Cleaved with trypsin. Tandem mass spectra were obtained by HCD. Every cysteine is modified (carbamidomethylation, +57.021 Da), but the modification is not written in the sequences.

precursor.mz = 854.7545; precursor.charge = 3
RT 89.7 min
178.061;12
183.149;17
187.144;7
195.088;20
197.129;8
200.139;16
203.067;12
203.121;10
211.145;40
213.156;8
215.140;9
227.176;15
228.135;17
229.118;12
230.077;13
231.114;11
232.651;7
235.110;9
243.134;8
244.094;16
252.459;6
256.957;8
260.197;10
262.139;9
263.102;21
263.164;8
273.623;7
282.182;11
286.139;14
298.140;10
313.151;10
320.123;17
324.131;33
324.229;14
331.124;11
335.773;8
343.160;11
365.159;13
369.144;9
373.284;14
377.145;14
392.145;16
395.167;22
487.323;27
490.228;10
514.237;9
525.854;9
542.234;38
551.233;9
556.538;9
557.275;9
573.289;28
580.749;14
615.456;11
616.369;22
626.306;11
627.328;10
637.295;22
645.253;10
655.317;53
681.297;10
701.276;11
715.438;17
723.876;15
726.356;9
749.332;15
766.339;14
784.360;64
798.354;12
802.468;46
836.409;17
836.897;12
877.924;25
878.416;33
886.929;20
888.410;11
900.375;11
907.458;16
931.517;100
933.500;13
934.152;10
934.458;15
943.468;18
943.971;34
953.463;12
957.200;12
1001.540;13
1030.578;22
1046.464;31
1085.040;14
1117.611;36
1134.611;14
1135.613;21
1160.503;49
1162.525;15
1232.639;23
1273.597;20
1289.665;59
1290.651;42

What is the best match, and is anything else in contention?
GHEAFLEFDNLGDSVESVENLLK (99%)

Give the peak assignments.
y2 260.197; y3 373.284; y3 2+ 187.144; y4 487.323; y5 616.369; y6 715.438; y7 802.468; y8 931.517; y9 1030.578; y10 1117.611; y11 1232.639; y12 1289.665; b2 195.088; b3 324.131; b4 395.167; b5 542.234; b6 655.317; b7 784.360; b9 1046.464; b10 1160.503; b10 2+ 580.749; b11 1273.597; b11 2+ 637.295; b7-H2O 766.339; a6 627.328; int. NL-CO 200.139; int. DS 203.067; int. LE-CO 215.140; int. LL 227.176; int. NL 228.135; int. VE 229.118; int. DN 230.077; int. LE 243.134; int. EN 244.094; int. FD 263.102; int. LGD 286.139; int. DNL 343.160; int. FDN 377.145; int. EFD 392.145; int. FDNL 490.228

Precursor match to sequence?
Since the calculated m/z is 854.7501, the error works out to +5.1 ppm.

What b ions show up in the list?
b2, b3, b4, b5, b6, b7, b9, b10 and b11.

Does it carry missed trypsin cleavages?
None present.

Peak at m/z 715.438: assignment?
Peak m/z 715.438 -> y6: the last 6 residues (VENLLK), charge 1+.